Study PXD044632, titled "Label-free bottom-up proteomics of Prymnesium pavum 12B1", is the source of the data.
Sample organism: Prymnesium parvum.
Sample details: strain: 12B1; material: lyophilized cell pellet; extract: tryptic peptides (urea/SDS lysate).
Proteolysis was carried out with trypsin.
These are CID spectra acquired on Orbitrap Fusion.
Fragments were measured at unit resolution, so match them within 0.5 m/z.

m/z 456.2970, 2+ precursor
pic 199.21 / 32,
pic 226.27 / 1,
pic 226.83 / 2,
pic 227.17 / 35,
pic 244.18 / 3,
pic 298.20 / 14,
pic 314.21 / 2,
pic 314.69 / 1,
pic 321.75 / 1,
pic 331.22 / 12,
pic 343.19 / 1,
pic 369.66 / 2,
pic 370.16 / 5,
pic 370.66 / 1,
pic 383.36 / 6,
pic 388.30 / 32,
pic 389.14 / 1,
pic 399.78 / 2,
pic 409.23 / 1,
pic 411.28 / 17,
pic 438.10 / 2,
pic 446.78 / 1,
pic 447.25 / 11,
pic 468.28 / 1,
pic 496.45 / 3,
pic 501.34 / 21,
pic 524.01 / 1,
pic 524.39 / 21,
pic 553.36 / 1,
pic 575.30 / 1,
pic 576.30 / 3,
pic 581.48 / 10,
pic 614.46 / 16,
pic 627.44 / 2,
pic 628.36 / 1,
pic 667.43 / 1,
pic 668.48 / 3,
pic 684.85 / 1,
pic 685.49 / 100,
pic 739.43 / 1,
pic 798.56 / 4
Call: IIALLGSPK
Probability correct: 60%
Next best: LLALLGSPK (prob. 35%)
These differ only by I and L, which have the same mass.
Identified fragments for the first candidate:
- 199.21: a2+
- 227.17: b2+
- 244.18: y2+
- 298.20: b3+
- 331.22: y3+
- 370.16: y4-H2O+
- 383.36: a4+
- 388.30: y4+
- 389.14: y4+ isotope
- 411.28: b4+
- 447.25: precursor-H2O++
- 496.45: a5+
- 501.34: y5+
- 524.39: b5+
- 581.48: b6+
- 614.46: y6+
- 685.49: y7+
- 798.56: y8+